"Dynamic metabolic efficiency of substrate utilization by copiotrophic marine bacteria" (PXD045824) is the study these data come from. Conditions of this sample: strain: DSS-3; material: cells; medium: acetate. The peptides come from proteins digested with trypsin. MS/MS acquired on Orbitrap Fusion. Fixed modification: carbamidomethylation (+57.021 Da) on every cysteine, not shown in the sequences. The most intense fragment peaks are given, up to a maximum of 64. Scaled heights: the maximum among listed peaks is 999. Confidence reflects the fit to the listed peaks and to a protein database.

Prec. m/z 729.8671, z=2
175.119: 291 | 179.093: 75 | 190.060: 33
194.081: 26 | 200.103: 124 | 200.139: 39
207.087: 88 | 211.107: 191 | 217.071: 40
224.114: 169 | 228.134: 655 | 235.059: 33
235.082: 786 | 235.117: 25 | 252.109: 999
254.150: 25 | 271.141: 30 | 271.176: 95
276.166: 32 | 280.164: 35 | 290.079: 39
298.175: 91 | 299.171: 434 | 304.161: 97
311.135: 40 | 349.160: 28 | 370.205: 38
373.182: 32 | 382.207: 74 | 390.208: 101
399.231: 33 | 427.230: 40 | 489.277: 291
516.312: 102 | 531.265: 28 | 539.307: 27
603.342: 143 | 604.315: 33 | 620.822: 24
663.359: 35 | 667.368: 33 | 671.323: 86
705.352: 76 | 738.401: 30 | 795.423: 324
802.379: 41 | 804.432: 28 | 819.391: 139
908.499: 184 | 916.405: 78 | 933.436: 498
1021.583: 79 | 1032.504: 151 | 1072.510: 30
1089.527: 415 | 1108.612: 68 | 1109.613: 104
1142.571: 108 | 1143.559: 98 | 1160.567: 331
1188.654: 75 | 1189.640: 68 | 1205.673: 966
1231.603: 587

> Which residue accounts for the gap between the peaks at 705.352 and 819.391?
The gap is 114.039, which matches asparagine (N), residue mass 114.043.

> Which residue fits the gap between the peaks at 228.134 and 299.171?
Gap 71.037: alanine (A), residue mass 71.037.

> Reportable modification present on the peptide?
No, nothing to report.

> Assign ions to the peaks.
175.119: y1 +R, 276.166: y2 +T, 390.208: y3 +N, 489.277: y4 +V, 705.352: y6 +TD, 819.391: y7 +N, 933.436: y8 +N, 1032.504: y9 +V, 1089.527: y10 +G, 1160.567: y11 +A, 1231.603: y12 +A, 228.134: b2 +VQ, 299.171: b3 +A, 370.205: b4 +A, 427.230: b5 +G, 373.182: y3-NH3, 916.405: y8-NH3, 671.323: y13-H2O^2+, 211.107: b2-NH3, 200.139: a2, 271.176: a3, 399.231: a5, 200.103: internal QA, 271.141: internal QAA

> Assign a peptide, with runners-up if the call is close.
VQAAGVNNTDVNTR
Reliability: 0.99
Further peaks fit a co-eluting peptide: NHPSLIGAQHQVR, 2+, precursor 728.89. Ions: 252.109: b2, 349.160: b3, 539.307: y4, 738.401: y6, 795.423: y7, 908.499: y8, 1021.583: y9, 1108.612: y10, 1205.673: y11